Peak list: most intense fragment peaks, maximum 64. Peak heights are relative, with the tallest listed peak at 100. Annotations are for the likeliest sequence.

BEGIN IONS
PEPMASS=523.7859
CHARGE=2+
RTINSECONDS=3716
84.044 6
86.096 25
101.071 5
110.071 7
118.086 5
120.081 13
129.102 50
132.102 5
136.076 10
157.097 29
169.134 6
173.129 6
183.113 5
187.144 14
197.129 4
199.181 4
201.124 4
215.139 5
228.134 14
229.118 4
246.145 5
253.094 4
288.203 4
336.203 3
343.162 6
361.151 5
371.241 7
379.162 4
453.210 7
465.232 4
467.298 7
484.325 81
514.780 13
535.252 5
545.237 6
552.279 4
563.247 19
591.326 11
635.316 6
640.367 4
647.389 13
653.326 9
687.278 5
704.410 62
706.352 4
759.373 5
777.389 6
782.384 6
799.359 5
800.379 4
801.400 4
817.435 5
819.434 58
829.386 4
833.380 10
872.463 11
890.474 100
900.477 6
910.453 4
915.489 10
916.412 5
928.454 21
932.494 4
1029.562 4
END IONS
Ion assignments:
y1 +L	132.102
y2 +R	288.203
y4 +PV	484.325
y5 +Y	647.389
y6 +G	704.410
y7 +D	819.434
y8 +A	890.474
b2 +GV	157.097
b3 +A	228.134
b4 +D	343.162
b6 +GY	563.247
b8 +PV	759.373
y4-NH3	467.298
y8-H2O	872.463
b6-H2O	545.237
a2	129.102
a6	535.252
precursor-H2O^2	514.780
int. PV-CO	169.134
int. PV	197.129
immonium L/I	86.096
immonium Y	136.076
Sequences that fit:
1. GVADGYPVRL | very strong
Modified residues: none
Molecular formula: C47H75N13O14
Protein match: Palladin (PALLD, Q8WX93)
Species: Homo sapiens
Neutral mass: 1045.557 Da
Order taken from the database: G1-V2, P7-V8
Likely co-fragmented peptide: SIHDVTFQV (2+), giving y1 118.086, b2 201.124, y2 246.145, b4 453.210, b5 552.279, b6 653.326, b8 928.454

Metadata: The sample material stems from Homo sapiens. Recorded for this sample: run type: fraction series; strain: SK-N-MC expressing HLA-A*02:01; material: cells; health: Ewing sarcoma; treatment: untreated; extract: HLA class I peptides (bb7.2 immunoprecipitation); fraction: 1. Which protease was used? None; the peptides were measured undigested. The measurements were made on Orbitrap Fusion.